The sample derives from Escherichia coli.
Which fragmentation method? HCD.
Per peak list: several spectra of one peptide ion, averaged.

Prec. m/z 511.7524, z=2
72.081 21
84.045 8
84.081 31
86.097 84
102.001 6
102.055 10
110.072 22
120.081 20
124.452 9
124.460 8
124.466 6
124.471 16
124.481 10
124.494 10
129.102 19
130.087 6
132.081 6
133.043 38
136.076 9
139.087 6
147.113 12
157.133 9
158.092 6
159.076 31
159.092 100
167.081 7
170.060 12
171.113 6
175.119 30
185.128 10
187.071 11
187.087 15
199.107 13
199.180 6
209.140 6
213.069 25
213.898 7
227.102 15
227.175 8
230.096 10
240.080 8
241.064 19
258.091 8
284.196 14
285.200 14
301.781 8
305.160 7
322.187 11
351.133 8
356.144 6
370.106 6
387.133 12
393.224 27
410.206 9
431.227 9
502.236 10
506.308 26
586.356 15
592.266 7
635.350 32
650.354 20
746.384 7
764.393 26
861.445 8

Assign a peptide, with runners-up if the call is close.
DAWGSM[Oxidation]VLK
Probability: 0.99

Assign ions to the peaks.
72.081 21 imm. V
84.045 8 ?
84.081 31 imm. K-NH3
86.097 84 imm. L/I
102.001 6 ?
102.055 10 ?
110.072 22 ?
120.081 20 ?
124.452 9 ?
124.460 8 ?
124.466 6 ?
124.471 16 ?
124.481 10 ?
124.494 10 ?
129.102 19 y1-H2O
130.087 6 y1-NH3
132.081 6 ?
133.043 38 ?
136.076 9 ?
139.087 6 ?
147.113 12 y1
157.133 9 ?
158.092 6 ?
159.076 31 a2
159.092 100 imm. W
167.081 7 ?
170.060 12 ?
171.113 6 ?
175.119 30 ?
185.128 10 ?
187.071 11 b2
187.087 15 ?
199.107 13 ?
199.180 6 ?
209.140 6 ?
213.069 25 ?
213.898 7 ?
227.102 15 ?
227.175 8 ?
230.096 10 ?
240.080 8 ?
241.064 19 ?
258.091 8 ?
284.196 14 ?
285.200 14 ?
301.781 8 ?
305.160 7 ?
322.187 11 ?
351.133 8 ?
356.144 6 ?
370.106 6 ?
387.133 12 ?
393.224 27 ?
410.206 9 y7-NH3²⁺
431.227 9 ?
502.236 10 ?
506.308 26 y4
586.356 15 y6-CH4SO
592.266 7 ?
635.350 32 ?
650.354 20 y6
746.384 7 ?
764.393 26 ?
861.445 8 ?

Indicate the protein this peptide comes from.
Protein SopA (sopA, P62556), residues 321 to 329.

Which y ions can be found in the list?
y1, y4 and y6.

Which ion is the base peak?
Ion imm. W is the peak at m/z 159.092: the immonium ion of tryptophan.